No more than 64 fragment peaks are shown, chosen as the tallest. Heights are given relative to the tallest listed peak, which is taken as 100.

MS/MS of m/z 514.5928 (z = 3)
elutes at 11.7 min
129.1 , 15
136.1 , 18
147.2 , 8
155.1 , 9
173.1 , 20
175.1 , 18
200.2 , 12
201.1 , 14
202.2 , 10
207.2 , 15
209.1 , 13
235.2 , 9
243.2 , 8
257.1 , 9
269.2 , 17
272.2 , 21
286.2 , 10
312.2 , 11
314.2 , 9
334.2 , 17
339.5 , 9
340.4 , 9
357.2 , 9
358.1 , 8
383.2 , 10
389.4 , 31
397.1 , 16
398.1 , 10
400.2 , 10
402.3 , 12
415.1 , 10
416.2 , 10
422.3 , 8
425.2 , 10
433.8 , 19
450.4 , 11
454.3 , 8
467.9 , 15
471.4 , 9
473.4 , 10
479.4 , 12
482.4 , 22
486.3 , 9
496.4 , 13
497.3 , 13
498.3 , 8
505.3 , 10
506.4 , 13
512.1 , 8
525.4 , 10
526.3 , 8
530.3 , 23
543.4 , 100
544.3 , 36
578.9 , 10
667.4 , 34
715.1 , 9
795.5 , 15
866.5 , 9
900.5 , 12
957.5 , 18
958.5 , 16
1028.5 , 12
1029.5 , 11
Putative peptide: LSGGAGAAGGGGADPGNKK
Assignment confidence: near certain
Calculated monoisotopic mass: 1540.7594 Da
Precursor error: -1.8 ppm
Intensity explained: 32%
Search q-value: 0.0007
From protein: Transcriptional repressor protein YY1 (YY1, P25490)
Residues: 186-204
Species: Homo sapiens
Precursor neutral mass: 1540.757 Da
Specificity: one end was not made by the enzyme
Residues whose order the peaks leave open: G3-A5, G6-A7, G11-D14, P15-G16, N17-K18
Marked peaks:
147.2: y(1)
173.1: a(2)
201.1: b(2)
389.4: y(3)
422.3: y(9)^2
425.2: b(6)-H2O
479.4: y(11)^2
543.4: y(5)
544.3: y(5)+i
578.9: y(14)^2
715.1: y(18)^2
900.5: y(10)
957.5: y(11)
1028.5: y(12)

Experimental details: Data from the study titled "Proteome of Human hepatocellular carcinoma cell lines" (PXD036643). This sample is of Homo sapiens origin. Sample details: run type: fraction series; strain: HCCLM3; material: cultured cells; health: hepatocellular carcinoma; medium: DMEM with 10% fetal bovine serum; extract: whole-cell lysate tryptic peptides, high-pH reversed-phase fractionated; fraction: 3. Digestion protease: trypsin. Instrument: Q Exactive HF; fragmentation: HCD. The fragment scans are low resolution (about ±0.5 m/z).